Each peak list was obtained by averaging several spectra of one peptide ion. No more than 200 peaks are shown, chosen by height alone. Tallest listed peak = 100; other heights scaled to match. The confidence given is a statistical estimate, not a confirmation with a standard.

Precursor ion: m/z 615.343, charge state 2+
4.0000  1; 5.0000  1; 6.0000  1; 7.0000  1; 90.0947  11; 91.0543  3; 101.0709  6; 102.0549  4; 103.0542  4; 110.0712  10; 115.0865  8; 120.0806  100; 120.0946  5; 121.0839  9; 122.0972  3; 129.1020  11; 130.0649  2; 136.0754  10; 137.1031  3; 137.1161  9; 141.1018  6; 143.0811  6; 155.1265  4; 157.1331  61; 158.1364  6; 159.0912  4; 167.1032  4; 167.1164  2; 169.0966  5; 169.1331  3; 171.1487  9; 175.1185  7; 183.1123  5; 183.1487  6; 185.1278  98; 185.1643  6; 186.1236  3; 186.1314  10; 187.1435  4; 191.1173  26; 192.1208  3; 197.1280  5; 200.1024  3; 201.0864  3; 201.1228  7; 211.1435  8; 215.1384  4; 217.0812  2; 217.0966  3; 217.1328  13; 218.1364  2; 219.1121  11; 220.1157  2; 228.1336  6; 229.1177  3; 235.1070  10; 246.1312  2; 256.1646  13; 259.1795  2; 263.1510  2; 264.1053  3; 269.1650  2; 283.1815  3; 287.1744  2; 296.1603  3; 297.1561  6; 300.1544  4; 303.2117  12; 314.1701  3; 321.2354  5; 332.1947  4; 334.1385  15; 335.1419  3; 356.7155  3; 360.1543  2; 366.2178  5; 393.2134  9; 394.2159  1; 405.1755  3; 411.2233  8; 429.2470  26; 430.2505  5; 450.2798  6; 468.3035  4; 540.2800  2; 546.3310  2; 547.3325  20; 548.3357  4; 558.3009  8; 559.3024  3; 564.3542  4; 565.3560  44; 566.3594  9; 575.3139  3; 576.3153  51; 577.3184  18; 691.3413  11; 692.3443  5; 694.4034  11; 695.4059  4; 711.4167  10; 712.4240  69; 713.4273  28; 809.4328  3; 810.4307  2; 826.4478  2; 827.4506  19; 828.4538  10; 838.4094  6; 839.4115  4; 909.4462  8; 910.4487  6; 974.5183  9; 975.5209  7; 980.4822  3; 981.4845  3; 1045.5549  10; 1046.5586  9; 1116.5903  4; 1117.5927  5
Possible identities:
- LAAFDFPFR(+10.01)K(+8.01), 99%
PTMs: a heavy SILAC label on R9 and a heavy SILAC label on K10
Chemical formula: C48[13C]12H86N8[15N]6O13
Order taken from the database: none
Assigned peaks: y1+ 155.13; y2+ 321.24; y3+ 468.30; y4+ 565.36; y5+ 712.42; y5++ 356.72; y6+ 827.45; y7+ 974.52; y8+ 1045.55; y9+ 1116.59; b2+ 185.13; b3+ 256.16; b8+ 909.45; y1-H2O+ 137.12; y6-H2O+ 809.43; b2-H2O+ 167.12; a2+ 157.13; internal AA-CO 115.09; internal AA 143.08; internal AF-CO 191.12; internal AF 219.11; internal AFD 334.14; internal DFP 360.15; internal AAFD 405.18; internal FPFR(+10.01) 558.30; imm(F) 120.08; imm(F) iso1 121.08; a2+ iso1 158.14; b2+ iso1 186.13; internal AF-CO iso1 192.12; internal AF iso1 220.12; internal AFD iso1 335.14; internal FPFR(+10.01) iso1 559.30; y4+ iso1 566.36; y5+ iso1 713.43; y6-H2O+ iso1 810.43; y6+ iso1 828.45; b8+ iso1 910.45; y7+ iso1 975.52; y8+ iso1 1046.56; y9+ iso1 1117.59

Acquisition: The sample material stems from Escherichia coli. Ion dissociation was performed by HCD.